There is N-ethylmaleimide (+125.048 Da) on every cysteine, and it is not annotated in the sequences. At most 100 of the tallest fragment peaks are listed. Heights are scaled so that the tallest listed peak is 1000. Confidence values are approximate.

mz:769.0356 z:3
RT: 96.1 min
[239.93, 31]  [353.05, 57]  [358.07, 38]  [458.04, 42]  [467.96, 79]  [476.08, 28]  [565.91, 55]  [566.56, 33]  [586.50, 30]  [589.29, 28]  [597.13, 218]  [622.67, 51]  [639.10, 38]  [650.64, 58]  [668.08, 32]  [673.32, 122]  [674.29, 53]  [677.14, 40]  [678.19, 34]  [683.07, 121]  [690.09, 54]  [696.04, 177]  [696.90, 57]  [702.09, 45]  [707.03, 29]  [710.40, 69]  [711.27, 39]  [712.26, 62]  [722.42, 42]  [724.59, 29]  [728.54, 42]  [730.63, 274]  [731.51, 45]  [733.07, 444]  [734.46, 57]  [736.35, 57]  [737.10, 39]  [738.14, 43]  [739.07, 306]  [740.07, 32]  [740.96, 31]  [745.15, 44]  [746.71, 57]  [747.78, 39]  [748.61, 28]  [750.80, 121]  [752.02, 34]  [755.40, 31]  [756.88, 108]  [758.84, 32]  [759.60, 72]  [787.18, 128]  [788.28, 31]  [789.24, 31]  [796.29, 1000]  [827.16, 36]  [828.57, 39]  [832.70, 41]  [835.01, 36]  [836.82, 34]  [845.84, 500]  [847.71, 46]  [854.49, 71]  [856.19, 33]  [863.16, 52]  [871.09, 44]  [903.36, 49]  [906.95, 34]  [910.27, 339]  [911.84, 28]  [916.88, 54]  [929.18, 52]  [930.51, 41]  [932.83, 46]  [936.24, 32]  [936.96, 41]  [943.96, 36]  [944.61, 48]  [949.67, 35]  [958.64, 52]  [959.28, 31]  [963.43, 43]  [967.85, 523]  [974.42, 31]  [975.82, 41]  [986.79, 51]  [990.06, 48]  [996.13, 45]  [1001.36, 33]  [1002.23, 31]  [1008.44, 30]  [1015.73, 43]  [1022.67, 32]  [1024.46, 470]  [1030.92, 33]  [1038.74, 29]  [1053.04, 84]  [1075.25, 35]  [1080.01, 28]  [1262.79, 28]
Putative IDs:
- EQLDEVMDTLTDREENVLR, probability 99%
Formula: C94H157N27O38S
Precursor mass error: -2.3 ppm
Backbone bonds with an ion: 8 of 18
Stretches of unproven order: E1-Q2, T9-D12, R13-R19
Assigned peaks:
- 673.32: y11^2+
- 730.63: y12^2+
- 796.29: y13^2+
- 845.84: y14^2+
- 910.27: y15^2+
- 967.85: y16^2+
- 1024.46: y17^2+
- 696.04: b12^2+
- 597.13: b5-18

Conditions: Digest: trypsin. Fragmentation was carried out by CID, with Orbitrap Fusion Lumos as the instrument. Expect fragment mass errors of up to 0.5 m/z.